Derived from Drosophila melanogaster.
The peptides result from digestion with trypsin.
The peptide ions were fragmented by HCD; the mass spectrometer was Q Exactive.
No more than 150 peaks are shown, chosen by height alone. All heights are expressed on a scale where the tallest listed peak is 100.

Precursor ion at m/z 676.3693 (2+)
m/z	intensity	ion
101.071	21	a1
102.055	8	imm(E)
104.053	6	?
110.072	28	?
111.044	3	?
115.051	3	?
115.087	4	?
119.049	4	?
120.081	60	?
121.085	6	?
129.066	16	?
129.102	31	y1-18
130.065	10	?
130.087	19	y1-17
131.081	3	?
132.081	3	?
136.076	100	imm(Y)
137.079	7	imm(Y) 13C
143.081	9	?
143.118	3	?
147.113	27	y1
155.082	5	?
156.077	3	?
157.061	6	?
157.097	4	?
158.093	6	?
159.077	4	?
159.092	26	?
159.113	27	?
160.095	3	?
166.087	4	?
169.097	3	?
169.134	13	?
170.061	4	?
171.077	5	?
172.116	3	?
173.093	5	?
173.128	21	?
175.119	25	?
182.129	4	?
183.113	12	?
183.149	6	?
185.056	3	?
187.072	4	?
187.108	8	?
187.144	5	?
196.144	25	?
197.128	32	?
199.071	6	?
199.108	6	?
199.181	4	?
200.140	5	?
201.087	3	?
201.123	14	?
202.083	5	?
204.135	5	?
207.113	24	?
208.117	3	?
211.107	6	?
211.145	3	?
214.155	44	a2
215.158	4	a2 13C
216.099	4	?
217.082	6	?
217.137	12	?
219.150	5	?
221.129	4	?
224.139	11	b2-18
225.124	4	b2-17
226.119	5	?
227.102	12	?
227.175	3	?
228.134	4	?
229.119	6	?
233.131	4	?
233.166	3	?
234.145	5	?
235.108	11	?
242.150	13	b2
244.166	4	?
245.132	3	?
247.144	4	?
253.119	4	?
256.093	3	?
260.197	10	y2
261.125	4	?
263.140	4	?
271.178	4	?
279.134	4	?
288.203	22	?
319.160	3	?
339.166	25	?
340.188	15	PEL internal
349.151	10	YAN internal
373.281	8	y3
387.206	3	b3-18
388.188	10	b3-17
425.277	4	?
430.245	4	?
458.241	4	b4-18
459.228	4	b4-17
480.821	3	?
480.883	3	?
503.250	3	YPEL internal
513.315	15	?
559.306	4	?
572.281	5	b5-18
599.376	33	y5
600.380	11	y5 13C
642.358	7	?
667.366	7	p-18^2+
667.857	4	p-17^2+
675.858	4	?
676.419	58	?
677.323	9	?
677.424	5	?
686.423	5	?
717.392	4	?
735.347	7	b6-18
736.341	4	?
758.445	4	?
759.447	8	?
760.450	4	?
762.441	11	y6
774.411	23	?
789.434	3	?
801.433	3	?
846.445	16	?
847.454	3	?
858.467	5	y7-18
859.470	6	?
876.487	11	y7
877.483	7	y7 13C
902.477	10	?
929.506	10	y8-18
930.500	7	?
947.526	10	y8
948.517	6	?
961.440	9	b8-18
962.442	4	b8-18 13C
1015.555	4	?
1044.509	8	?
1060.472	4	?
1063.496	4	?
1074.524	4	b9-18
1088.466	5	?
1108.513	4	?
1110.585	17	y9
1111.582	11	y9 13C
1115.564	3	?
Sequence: QIYANYPELLK
Conf.: high
Intensity explained: 36% | Cleavages seen: 8 of 10 | Protein: DNA-directed RNA polymerase I subunit RPA1 (RpI1, P91875) | Precursor neutral mass: 1350.724 Da | Order not fixed by the main ion series: Q1-I2, P7-E8